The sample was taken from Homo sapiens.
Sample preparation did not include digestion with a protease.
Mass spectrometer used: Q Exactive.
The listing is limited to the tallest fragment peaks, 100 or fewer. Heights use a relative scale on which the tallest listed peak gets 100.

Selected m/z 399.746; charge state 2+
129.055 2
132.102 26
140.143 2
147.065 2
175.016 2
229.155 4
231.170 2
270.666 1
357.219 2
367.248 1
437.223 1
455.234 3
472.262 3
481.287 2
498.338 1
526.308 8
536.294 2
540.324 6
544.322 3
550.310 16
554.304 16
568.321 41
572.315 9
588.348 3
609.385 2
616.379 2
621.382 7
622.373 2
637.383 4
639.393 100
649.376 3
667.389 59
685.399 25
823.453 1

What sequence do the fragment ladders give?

The uncharged mass of the precursor at m/z 399.746 (2+) is 797.477 Da.

y series, C-terminal residue first, counted from water plus a proton (19.018):
y1 132.102: +113.084 = L/I
y2 231.170: +99.068 = V
y? 588.348: +357.178 = residues left unassigned
y? 685.399: +97.051 = P
Taking the last y ion from MH+ leaves 113.09 = L/I

Start at 1.007 (a proton) and follow the b series from the N-terminus:
b? 367.248: +366.241 = residues left unassigned
b? 481.287: +114.039 = tentatively N, or G + G
b? 568.321: +87.034 = S
b? 667.389: +99.068 = V
Gap from the last b ion to MH+ - H2O: 113.09 = L/I

Given the precursor mass, the b ion at 367.248 and the y ion at 588.348 break bonds that are 156.10 apart: R

What the steps support is LPR[gap 114.039]SVL; they leave the rest open. Mass does not tell L from I, so L stands for either.

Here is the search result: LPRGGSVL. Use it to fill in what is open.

- GG: calculated 114.043, observed 114.039
Peptide mass: 797.476 Da (calculated).

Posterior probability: 0.99
Fragment ions:
m/z 132.102: y1
m/z 231.170: y2
m/z 367.248: b3
m/z 455.234: PRGGS internal
m/z 481.287: b5
m/z 540.324: a6
m/z 550.310: b6-H2O
m/z 554.304: PRGGSV internal
m/z 568.321: b6
m/z 588.348: y6
m/z 639.393: a7
m/z 649.376: b7-H2O
m/z 667.389: b7
m/z 685.399: y7